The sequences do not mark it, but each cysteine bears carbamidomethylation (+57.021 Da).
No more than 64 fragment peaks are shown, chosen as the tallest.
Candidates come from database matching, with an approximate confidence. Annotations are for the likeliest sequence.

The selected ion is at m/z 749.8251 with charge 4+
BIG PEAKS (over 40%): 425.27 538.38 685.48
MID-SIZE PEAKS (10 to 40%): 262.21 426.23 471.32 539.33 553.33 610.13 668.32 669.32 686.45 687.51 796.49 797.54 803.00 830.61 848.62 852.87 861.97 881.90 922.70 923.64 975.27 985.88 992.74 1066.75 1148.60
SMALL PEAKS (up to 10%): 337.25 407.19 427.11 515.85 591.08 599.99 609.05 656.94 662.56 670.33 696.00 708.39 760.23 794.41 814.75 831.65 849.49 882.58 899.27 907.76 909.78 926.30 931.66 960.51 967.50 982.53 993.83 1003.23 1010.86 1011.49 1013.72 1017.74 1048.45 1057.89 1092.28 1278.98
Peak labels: 425.27: y3, 538.38: y4, 685.48: y5, 668.32: b6-H2O, 796.49: b7-H2O, 848.62: y6, 539.33: y4 iso1, 426.23: y3 iso1, 830.61: y14++, 797.54: b7-H2O iso1, 553.33: b5-H2O, 262.21: y2, 931.66: y16++, 1010.86: y18++, 960.51: b8-NH3, 1003.23: b18++, 1092.28: y19++, 849.49: y6 iso1, 337.25: b3-H2O
Top candidate: QPESEDKYGTTTSQLDADGSYFLYSR with a calcium ion in place of two protons (+37.947 Da); the site is not settled (weak)
Observed mass: 2995.271 Da

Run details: The sample originates from Ovis aries. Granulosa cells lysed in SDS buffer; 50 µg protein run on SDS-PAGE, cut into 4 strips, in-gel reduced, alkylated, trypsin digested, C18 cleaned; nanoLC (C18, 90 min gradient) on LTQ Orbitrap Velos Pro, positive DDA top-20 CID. Recorded for this sample: strain: Ile-de-France; material: granulosa cells from preovulatory follicles; fraction: gel band 2. Enzyme used for proteolysis: trypsin. What were the spectra measured on? LTQ Orbitrap Velos. Fragment tolerance: 0.5 m/z.